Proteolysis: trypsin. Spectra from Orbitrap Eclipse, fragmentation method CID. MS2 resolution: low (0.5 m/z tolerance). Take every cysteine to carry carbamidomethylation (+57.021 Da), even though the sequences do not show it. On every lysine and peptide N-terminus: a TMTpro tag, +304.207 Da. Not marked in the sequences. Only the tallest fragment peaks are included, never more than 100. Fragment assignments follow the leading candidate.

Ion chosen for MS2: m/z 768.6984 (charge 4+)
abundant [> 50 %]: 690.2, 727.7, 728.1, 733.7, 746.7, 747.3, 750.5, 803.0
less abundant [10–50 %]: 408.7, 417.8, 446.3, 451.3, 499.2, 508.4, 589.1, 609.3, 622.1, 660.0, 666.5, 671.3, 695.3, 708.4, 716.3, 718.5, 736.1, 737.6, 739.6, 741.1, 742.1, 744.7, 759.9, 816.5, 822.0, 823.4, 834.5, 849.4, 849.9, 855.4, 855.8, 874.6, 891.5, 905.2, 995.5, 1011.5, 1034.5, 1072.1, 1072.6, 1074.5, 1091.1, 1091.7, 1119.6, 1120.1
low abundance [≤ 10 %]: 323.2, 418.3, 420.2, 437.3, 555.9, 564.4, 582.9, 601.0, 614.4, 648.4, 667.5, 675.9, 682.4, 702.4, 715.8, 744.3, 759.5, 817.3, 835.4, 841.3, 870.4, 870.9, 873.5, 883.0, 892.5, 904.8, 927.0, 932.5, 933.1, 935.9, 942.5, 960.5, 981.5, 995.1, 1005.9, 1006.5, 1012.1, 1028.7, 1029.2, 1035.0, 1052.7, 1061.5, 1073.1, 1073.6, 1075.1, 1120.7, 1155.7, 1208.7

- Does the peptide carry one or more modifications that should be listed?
  No, none to report.

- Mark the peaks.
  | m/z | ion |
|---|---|
| 746.7 | b15+++ |
| 803.0 | b17+++ |
| 728.1 | b14+++ |
| 690.2 | b13+++ |
| 1119.6 | b15++ |
| 822.0 | b18+++ |
| 666.5 | y4 |
| 1091.1 | b14++ |
| 834.5 | y6 |
| 671.3 | b12+++ |
| 508.4 | y2 |
| 891.5 | y7 |
| 417.8 | y6++ |
| 609.3 | y3 |
| 451.3 | y1 |
| 446.3 | y7++ |
| 1034.5 | b13++ |
| 737.6 | y5 |
| 873.5 | y7-H2O |
| 932.5 | b11++ |
| 1061.5 | y9 |
| 892.5 | y7 isotope |
| 835.4 | y6 isotope |
| 648.4 | y4-H2O |
| 981.5 | b6 |
| 667.5 | y4 isotope |
| 682.4 | b3 |
| 883.0 | b10++ |
| 1208.7 | y10 |

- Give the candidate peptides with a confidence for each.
  YVDAIDKHTIVFGIGPAGTGK - very high, 99%

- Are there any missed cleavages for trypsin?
  1 missed: after K7.

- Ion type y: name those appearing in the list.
  y1, y2, y3, y4, y5, y6, y7, y9 and y10.

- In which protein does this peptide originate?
  PhoH-like protein (KY5_2658c, A0A291Q838), residues 137 to 157.

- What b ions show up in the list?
  b3, b6, b10, b11, b12, b13, b14, b15, b17 and b18.